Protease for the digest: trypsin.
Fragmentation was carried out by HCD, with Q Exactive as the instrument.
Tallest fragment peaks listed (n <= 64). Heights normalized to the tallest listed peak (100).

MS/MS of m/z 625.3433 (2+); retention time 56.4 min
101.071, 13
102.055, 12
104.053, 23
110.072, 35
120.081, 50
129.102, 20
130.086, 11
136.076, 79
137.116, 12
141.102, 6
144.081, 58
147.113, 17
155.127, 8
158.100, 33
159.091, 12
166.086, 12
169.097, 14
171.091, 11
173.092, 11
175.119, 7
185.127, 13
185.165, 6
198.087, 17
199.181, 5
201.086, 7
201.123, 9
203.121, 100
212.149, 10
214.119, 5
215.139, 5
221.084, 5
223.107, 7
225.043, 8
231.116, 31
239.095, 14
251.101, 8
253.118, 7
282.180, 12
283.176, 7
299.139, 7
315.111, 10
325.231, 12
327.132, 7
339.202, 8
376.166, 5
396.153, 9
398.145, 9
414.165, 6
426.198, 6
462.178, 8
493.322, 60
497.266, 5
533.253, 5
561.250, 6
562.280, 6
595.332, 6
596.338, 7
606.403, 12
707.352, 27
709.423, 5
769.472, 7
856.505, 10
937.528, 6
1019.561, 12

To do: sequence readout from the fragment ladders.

A neutral mass of 1248.672 Da follows from the precursor at m/z 625.3433 with charge 2+.

y ladder, read from the C-terminal end, beginning with water plus a proton (19.018):
y1 155.127: +136.109 = K(+8.01)
y2 212.149: +57.022 = G
y3 325.231: +113.082 = L/I
y5 493.322: +168.091 = a gap that may be A + P (this step gives no order)
y6 606.403: +113.081 = L/I
y7 769.472: +163.069 = Y
y8 856.505: +87.033 = S
y9 1019.561: +163.056 = Y
From the final y ion to the whole peptide (MH+): 230.12 = a gap that may be M + V (this step gives no order)

Combined: (230.12 Da)YSYL(168.091 Da)LGK[+8.0142]. These steps give only the mass of each gap. I and L are not distinguished.

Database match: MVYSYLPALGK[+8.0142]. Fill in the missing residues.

MV weighs 230.109, for the gap of 230.12.
PA weighs 168.090, for the gap of 168.091.
The peptide's calculated mass is 1248.667 Da.

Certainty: high, 99%
What each peak is: 155.127 y1, 212.149 y2, 325.231 y3, 493.322 y5, 606.403 y6, 769.472 y7, 856.505 y8, 1019.561 y9, 231.116 b2, 137.116 y1-H2O, 376.166 b3-H2O, 203.121 a2, 282.180 internal LPA, 339.202 internal PALG, 396.153 internal YSY-H2O, 414.165 internal YSY, 104.053 imm(M), 136.076 imm(Y)